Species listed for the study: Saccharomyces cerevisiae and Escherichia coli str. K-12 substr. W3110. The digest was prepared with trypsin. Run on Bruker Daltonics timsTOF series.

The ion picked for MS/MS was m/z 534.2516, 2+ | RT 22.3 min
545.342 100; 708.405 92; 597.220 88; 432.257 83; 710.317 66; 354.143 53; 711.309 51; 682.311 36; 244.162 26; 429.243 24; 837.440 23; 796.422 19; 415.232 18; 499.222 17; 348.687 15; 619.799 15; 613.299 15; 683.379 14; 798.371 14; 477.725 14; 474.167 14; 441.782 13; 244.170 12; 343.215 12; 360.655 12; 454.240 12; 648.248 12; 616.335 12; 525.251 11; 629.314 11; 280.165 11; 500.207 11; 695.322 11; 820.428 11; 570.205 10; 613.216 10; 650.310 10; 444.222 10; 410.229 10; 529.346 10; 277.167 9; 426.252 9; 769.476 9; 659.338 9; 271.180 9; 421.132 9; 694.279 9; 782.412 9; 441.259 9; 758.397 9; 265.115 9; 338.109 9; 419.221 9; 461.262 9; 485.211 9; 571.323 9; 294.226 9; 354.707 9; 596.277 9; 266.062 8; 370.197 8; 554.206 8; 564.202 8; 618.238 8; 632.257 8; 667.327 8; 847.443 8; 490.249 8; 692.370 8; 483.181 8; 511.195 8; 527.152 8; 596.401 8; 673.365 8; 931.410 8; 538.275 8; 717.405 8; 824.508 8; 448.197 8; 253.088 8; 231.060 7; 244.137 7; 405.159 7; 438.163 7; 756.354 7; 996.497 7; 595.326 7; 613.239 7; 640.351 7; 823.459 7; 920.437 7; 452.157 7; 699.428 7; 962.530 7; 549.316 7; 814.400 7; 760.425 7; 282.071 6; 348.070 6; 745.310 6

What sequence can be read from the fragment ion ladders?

Given a precursor m/z of 534.2516 and a charge of 2+, the neutral mass equals 1066.489 Da.

y ladder, starting at 19.018 for water plus a proton, read from the C-terminus:
y? 432.257: +413.239 = an open gap
y? 545.342: +113.085 = L/I
y? 708.405: +163.063 = Y
y? 837.440: +129.035 = E
Difference between MH+ and the last y ion: 230.06 = possibly D + D

Together the steps give {230.06}EYL{413.239}, with each open stretch written as its mass. L stands for leucine or isoleucine, which have the same mass.

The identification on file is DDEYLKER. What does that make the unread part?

230.06 = DD (calculated 230.054)
413.239 = KER (calculated 413.239)
The peptide's calculated mass is 1066.493 Da.

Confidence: probable
Marked peaks:
231.060	b2
354.707	y5(2+)
410.229	y6-H2O(2+)
415.232	y3-NH3
419.221	y6(2+)
432.257	y3
525.251	prec-H2O(2+)
545.342	y4
618.238	b5-H2O
708.405	y5
820.428	y6-NH3
837.440	y6